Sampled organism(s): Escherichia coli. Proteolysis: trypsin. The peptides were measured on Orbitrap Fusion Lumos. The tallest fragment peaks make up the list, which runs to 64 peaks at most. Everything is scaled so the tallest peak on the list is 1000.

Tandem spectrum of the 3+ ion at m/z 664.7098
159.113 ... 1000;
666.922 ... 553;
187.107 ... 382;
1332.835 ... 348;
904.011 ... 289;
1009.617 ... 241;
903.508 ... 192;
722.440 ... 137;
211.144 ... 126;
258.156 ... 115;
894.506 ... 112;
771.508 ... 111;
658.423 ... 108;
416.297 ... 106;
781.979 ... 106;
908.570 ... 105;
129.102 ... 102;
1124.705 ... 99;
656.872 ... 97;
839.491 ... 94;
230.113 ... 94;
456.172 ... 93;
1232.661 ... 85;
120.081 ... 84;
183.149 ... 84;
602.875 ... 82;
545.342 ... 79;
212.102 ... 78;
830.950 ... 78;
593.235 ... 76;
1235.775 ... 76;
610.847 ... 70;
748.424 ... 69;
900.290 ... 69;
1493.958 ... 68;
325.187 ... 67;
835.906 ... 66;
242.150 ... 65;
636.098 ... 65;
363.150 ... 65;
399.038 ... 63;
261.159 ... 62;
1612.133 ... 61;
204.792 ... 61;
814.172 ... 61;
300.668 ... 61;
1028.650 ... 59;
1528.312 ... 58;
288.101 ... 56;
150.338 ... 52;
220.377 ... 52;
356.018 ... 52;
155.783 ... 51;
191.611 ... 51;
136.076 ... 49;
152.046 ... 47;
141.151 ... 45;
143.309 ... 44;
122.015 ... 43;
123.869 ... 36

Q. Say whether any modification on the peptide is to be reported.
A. No, there is none to report.

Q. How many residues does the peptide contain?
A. Length: 17 residues.

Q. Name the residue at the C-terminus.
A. K, that is, lysine.

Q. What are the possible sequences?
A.
1) SVEDTQPLITHLIELRK, 0.99

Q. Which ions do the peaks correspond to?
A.
129.102 y1-H2O
159.113 a2
183.149 int. PL-CO
187.107 b2
211.144 int. PL
212.102 int. TQ-H2O
230.113 int. TQ
416.297 y3
545.342 y4
658.423 y5
666.922 y11++
722.440 y12-NH3++
771.508 y6
894.506 y15-H2O++
903.508 y15++
904.011 y15++ isotope
908.570 y7
1009.617 y8
1235.775 y10
1332.835 y11

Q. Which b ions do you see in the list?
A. b2.

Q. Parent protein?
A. Sec-independent protein translocase protein TatC (tatC, P69424), residues 2 to 18.

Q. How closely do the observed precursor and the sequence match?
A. The calculated m/z comes out at 664.7090, for an error of +1.2 ppm.

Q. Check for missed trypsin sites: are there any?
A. Cleavage was missed after R16, for a total of 1.